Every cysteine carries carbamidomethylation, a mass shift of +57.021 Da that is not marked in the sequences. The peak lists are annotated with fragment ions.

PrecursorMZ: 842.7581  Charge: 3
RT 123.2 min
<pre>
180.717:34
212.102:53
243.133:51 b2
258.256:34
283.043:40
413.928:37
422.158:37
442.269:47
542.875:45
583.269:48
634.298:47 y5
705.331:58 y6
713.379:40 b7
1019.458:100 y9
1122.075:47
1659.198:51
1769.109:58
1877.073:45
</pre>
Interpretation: LEISGNVPNITGAQINEAACDLAR
How sure: tentative, 60%
Precursor neutral mass: 2525.252 Da

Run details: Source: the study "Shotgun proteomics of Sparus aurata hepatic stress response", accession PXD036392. The material is from Sparus aurata. Digestion was done with trypsin. Tandem mass spectra were obtained on Q Exactive.